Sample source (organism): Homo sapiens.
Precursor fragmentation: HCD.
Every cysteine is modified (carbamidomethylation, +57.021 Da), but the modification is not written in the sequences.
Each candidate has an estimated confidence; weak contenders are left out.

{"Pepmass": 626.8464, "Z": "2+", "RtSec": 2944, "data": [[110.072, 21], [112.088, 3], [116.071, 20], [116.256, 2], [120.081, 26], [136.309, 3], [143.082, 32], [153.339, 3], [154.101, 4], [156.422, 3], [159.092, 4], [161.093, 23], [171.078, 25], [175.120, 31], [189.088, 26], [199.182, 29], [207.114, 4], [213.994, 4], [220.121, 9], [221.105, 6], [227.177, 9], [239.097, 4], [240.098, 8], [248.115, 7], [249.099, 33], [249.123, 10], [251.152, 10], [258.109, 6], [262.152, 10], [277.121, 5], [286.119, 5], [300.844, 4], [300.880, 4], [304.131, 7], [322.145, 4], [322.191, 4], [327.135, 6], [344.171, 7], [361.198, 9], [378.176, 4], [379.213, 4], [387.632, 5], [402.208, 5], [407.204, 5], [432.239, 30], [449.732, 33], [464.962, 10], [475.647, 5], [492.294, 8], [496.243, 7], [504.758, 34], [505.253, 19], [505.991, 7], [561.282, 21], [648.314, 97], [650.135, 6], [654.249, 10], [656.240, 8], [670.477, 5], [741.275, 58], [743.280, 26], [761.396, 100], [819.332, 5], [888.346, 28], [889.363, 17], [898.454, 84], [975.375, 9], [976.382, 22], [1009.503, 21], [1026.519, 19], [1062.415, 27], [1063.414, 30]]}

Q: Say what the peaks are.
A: 110.072 [immonium H] | 112.088 [immonium R-NH3] | 159.092 [immonium W] | 175.120 [y1] | 199.182 [a2] | 227.177 [b2] | 251.152 [int. HL] | 344.171 [y2-NH3] | 361.198 [y2] | 379.213 [int. LQH] | 432.239 [y3] | 449.732 [y7++] | 492.294 [b4] | 504.758 [y8-H2O++] | 505.253 [y8-NH3++] | 561.282 [y4] | 648.314 [y5] | 761.396 [y6] | 898.454 [y7] | 1026.519 [y8]

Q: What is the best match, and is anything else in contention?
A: ILQHLSEAWR - high, 99%